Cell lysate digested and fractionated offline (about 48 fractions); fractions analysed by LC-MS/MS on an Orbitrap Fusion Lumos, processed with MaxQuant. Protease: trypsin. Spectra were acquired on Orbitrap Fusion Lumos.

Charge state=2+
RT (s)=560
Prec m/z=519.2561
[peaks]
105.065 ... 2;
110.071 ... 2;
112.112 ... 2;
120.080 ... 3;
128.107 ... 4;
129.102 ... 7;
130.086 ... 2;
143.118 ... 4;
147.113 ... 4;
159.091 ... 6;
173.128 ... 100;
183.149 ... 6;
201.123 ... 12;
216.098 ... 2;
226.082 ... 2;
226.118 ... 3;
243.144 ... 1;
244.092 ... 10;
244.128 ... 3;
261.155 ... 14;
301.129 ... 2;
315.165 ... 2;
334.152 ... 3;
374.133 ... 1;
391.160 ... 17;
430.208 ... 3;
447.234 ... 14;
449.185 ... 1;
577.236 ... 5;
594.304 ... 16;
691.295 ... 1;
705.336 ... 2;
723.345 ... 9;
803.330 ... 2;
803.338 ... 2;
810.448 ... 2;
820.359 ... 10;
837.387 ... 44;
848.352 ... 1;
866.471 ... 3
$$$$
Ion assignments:
m/z 147.113: y1
m/z 261.155: y2
m/z 447.234: y3
m/z 594.304: y4
m/z 723.345: y5
m/z 837.387: y6
m/z 201.123: b2
m/z 315.165: b3
m/z 129.102: y1-H2O
m/z 130.086: y1-NH3
m/z 243.144: y2-H2O
m/z 244.128: y2-NH3
m/z 430.208: y3-NH3
m/z 705.336: y5-H2O
m/z 820.359: y6-NH3
m/z 173.128: a2
m/z 216.098: int. NE-CO
m/z 226.082: int. NE-H2O
m/z 244.092: int. NE
m/z 301.129: int. WN
m/z 334.152: int. FW
m/z 391.160: int. NEF
m/z 577.236: int. NEFW
m/z 120.080: immonium F
m/z 159.091: immonium W
Peptide matches:
#1 SINEFWNK (99%)
Mods: none
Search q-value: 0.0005
Observed mass: 1036.498 Da